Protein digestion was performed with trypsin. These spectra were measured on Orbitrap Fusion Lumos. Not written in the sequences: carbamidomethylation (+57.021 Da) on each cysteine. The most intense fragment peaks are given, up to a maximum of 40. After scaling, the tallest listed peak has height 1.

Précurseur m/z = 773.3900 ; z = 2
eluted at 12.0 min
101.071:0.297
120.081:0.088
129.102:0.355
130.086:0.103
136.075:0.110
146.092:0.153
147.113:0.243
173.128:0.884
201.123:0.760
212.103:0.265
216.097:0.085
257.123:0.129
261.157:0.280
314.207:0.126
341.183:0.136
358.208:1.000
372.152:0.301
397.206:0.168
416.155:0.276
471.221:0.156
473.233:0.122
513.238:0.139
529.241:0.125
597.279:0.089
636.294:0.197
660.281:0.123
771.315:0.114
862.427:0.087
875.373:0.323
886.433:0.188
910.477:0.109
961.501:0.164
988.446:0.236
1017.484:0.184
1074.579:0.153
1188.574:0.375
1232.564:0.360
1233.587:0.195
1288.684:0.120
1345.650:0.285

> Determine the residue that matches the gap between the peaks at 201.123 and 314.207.
Spacing 113.084 -> leucine or isoleucine (L/I), residue mass 113.084.

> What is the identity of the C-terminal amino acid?
K (lysine).

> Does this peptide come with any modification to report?
None.

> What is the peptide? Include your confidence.
SLLSQMLHYDPNK [0.99]

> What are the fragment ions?
101.071: immonium Q
129.102: y1-18
130.086: y1-17
136.075: immonium Y
147.113: y1
173.128: a2
201.123: b2
212.103: internal-PN
216.097: internal-SQ
261.157: y2
314.207: b3
341.183: y3-17
358.208: y3
416.155: internal-HYD
473.233: y4
529.241: internal-LHYD
636.294: y5
886.433: y7
910.477: b8
1017.484: y8
1188.574: b10
1232.564: y10
1345.650: y11

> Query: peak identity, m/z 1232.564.
At m/z 1232.564: y10, corresponding to the last 10 residues (SQMLHYDPNK), charge 1+.

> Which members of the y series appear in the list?
y1, y2, y3, y4, y5, y7, y8, y10 and y11.

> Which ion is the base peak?
Identity of m/z 358.208: y3 - the last 3 residues (PNK), charge 1+.